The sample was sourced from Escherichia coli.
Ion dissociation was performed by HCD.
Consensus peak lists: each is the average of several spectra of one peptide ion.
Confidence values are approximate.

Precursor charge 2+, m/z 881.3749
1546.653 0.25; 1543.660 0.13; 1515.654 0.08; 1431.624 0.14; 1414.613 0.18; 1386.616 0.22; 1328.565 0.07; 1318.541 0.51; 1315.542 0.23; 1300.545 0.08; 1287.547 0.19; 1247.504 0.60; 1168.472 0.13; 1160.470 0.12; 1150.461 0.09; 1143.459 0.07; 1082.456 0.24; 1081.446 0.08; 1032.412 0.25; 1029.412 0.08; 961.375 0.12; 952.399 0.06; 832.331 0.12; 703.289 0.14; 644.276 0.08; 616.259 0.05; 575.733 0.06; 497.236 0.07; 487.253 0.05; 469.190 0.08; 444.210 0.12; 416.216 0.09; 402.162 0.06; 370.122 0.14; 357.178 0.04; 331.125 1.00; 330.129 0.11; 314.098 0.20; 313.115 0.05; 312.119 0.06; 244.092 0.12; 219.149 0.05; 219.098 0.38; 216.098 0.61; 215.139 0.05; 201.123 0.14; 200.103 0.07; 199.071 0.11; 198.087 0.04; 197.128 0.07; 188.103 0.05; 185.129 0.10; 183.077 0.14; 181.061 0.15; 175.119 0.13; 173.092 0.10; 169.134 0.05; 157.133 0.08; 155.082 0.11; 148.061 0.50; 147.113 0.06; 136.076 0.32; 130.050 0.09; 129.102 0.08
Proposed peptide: SQDLASQAEESFVEAE and a sodium ion in place of a proton (+21.982 Da), position not fixed by the fragments
Reliability: 99%
Source protein: Small ribosomal subunit protein uS2 (rpsB, P0A7V0); Residues: 226-241; Species: Escherichia coli
Ions assigned: y1 = 148.061, y2 = 219.098, y7 = 832.331, y8 = 961.375, y9 = 1032.412, y10 = 1160.470, y11 = 1247.504, y12 = 1318.541, y13 = 1431.624, y14 = 1546.653, b2 = 216.098, b3 = 331.125, b4 = 444.210, b10 = 1081.446, b11 = 1168.472, b12 = 1315.542, b13 = 1414.613, b14 = 1543.660, y1-18 = 130.050, y3-18 = 330.129, b2-18 = 198.087, b2-17 = 199.071, b3-18 = 313.115, b3-17 = 314.098, b5-18 = 497.236, b11-18 = 1150.461, a2 = 188.103, a4 = 416.216, a12 = 1287.547, a13 = 1386.616, a14 = 1515.654, int LA-28 = 157.133, int LA = 185.129, int QA = 200.103, int QD = 244.092, int QDL = 357.178